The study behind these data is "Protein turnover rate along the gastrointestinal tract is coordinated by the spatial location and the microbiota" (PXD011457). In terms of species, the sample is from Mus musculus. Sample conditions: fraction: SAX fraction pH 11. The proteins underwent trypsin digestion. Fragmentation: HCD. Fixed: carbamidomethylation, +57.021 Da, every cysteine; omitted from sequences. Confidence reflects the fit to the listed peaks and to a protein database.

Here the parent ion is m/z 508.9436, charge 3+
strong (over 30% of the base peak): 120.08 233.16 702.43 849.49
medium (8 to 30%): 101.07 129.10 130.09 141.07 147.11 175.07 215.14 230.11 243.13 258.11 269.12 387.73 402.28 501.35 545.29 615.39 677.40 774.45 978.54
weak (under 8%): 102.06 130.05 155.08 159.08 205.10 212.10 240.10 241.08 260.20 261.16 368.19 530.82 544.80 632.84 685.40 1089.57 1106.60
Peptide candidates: {"IFGTQEFSNVRVK": "firm, 99%"}
Mods: none
Formula: C69H109N19O20
Precursor mass error: -0.4 ppm
Intensity explained: 79%
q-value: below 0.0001
Taxon: Mus musculus
Measured neutral mass: 1523.809 Da
Identified fragments: 101.07 imm Q, 102.06 imm E, 120.08 imm F, 129.10 y1-H2O, 130.09 y1-NH3, 141.07 internal GT-H2O, 147.11 y1, 159.08 internal GT, 205.10 internal FG, 212.10 internal TQ-H2O, 230.11 internal TQ, 233.16 a2, 240.10 internal QE-H2O, 258.11 internal QE, 261.16 b2, 402.28 y3, 501.35 y4, 544.80 y9-H2O^2+, 545.29 y9-NH3^2+, 615.39 y5, 632.84 y11^2+, 685.40 y6-NH3, 702.43 y6, 849.49 y7, 978.54 y8, 1089.57 y9-NH3, 1106.60 y9